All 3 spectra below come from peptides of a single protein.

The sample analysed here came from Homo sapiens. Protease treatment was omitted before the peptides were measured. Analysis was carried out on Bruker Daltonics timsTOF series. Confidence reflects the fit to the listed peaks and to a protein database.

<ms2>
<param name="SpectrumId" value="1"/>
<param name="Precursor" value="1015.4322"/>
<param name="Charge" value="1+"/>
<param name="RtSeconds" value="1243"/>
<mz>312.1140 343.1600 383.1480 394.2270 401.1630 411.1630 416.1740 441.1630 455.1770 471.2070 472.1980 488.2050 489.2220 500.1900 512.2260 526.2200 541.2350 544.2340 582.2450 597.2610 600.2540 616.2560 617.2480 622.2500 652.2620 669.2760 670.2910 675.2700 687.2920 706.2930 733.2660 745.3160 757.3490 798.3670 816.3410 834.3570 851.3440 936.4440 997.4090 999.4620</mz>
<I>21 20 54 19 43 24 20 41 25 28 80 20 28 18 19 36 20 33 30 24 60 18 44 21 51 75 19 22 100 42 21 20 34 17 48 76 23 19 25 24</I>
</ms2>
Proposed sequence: EEAAAQSFY [very strong]
Peak labels:
- 416.1740: y3
- 544.2340: y4
- 757.3490: y7
- 401.1630: b4
- 472.1980: b5
- 600.2540: b6
- 687.2920: b7
- 834.3570: b8
- 526.2200: y4-H2O
- 597.2610: y5-H2O
- 383.1480: b4-H2O
- 582.2450: b6-H2O
- 669.2760: b7-H2O
- 816.3410: b8-H2O
- 997.4090: parent-H2O
- 343.1600: internal-EAAA
- 670.2910: b7-H2O M+1

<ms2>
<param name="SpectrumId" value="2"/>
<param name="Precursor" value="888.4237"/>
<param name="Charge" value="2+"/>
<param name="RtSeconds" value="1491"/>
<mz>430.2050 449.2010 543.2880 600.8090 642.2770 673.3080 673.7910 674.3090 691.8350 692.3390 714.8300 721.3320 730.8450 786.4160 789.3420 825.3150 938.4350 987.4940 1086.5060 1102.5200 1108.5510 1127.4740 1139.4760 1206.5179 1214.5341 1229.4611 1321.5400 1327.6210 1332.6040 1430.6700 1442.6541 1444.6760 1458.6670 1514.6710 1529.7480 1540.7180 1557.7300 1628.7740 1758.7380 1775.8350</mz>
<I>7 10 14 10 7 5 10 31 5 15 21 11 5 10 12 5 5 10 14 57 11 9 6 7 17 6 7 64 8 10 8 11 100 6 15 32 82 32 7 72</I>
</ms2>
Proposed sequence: ISGWVSRSNDPQMVAE [very strong]
Peak labels:
- 449.2010: y4
- 674.3090: y6
- 789.3420: y7
- 1332.6040: y12
- 543.2880: b5
- 786.4160: b7
- 987.4940: b9
- 1102.5200: b10
- 1327.6210: b12
- 1458.6670: b13
- 1557.7300: b14
- 1628.7740: b15
- 721.3320: b13-NH3²⁺
- 1540.7180: b14-NH3
- 1430.6700: a13
- 1529.7480: a14
- 1775.8350: parent
- 430.2050: internal-SGWV

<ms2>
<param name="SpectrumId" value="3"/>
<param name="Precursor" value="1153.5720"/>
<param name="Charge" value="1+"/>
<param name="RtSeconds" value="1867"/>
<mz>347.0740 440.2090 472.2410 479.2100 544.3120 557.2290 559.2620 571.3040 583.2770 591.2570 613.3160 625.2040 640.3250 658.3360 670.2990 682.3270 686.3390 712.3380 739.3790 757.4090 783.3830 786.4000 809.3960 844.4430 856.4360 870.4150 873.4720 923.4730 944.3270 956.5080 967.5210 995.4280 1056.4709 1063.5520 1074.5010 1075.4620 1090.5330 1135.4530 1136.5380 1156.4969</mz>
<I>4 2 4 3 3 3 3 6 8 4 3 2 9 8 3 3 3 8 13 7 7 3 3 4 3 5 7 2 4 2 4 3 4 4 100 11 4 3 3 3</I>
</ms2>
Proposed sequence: TEIAGVSVSQY [very strong]
Peak labels:
- 583.2770: y5
- 682.3270: y6
- 739.3790: y7
- 923.4730: y9
- 472.2410: b5
- 571.3040: b6
- 658.3360: b7
- 757.4090: b8
- 844.4430: b9
- 640.3250: b7-H2O
- 1136.5380: parent-NH3

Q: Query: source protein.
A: Exportin-1 (XPO1, O14980).

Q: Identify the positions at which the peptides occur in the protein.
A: TEIAGVSVSQY (269-279), ISGWVSRSNDPQMVAE (759-774), EEAAAQSFY (907-915).

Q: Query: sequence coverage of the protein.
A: The peptides cover 36 of the 1071 residues, i.e. 3%.